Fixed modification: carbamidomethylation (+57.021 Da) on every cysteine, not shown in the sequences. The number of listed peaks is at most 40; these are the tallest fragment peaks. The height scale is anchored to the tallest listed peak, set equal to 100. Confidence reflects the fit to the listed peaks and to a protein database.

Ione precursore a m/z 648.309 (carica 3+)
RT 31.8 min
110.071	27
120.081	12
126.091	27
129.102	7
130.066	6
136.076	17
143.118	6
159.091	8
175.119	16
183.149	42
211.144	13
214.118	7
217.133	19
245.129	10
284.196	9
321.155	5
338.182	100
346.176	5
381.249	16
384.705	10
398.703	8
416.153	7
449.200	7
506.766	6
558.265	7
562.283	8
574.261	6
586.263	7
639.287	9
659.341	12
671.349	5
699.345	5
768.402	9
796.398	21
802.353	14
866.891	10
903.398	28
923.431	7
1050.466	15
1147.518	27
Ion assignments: 175.119 (y1), 338.182 (y2), 639.287 (y4), 802.353 (y5), 903.398 (y6), 1050.466 (y7), 1147.518 (y8), 574.261 (y8^2), 866.891 (y12^2), 923.431 (y13^2), 211.144 (b2), 381.249 (b3), 659.341 (b5), 796.398 (b6), 398.703 (b6^2), 321.155 (y2-NH3), 562.283 (b9-H2O^2), 183.149 (a2), 768.402 (a6), 217.133 (internal PF-CO), 245.129 (internal PF), 284.196 (internal LK(+42.01)), 346.176 (internal PFT), 416.153 (internal YDH), 449.200 (internal K(+42.01)YD), 586.263 (internal K(+42.01)YDH), 110.071 (Imm-H), 120.081 (Imm-F), 126.091 (Imm-K(ac)-NH3), 136.076 (Imm-Y), 143.118 (Imm-K(ac)), 159.091 (Imm-W)
Peptide call: PLK(+42.01)YDHPFTYWDYR
Est. probability: 99%
Could also be: nothing close
Modifications: acetylation on K3; Monoisotopic mass: 1941.9050 Da; Cleavages seen: 11 of 13; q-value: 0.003; Taxon: Streptomyces coelicolor; Residues whose order the peaks leave open: Y4-D5, W11-D12

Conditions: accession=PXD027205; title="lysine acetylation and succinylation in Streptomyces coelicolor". Sample from Streptomyces coelicolor. Experimental condition: strain: M145; material: mycelium cells; medium: TSB with 50 mM glucose; time: log phase, 2 days. Proteolysis: trypsin. MS/MS on Q Exactive HF-X, fragmentation by HCD.